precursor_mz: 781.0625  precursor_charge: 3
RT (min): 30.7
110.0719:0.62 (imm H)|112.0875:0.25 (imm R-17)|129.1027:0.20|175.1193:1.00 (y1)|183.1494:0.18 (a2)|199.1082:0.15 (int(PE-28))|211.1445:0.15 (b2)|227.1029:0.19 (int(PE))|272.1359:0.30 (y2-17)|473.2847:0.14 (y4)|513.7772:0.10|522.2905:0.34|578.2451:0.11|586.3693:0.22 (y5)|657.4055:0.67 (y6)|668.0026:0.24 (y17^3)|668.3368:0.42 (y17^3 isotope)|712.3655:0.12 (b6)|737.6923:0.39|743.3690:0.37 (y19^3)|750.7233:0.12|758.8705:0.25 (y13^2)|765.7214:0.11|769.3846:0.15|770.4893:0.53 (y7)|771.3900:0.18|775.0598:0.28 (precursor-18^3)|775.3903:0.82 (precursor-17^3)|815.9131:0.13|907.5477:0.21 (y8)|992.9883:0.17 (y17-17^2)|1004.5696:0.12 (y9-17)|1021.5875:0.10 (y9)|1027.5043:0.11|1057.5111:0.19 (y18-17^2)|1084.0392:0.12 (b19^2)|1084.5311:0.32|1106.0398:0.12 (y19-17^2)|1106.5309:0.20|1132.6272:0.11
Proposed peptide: LPESERLPC[Carbamidomethyl]SENHLALALNR, carrying a sodium ion in place of a proton (+21.982 Da) at an undetermined site
ID confidence: 90%
Species: Equus caballus

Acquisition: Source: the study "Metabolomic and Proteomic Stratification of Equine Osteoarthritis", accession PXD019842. The sample was sourced from Equus caballus. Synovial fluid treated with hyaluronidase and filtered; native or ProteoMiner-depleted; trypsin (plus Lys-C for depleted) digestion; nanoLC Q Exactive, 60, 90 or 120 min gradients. Experimental condition: material: synovial fluid; extract: native (no depletion). Digestion: trypsin. Data acquired on Q Exactive.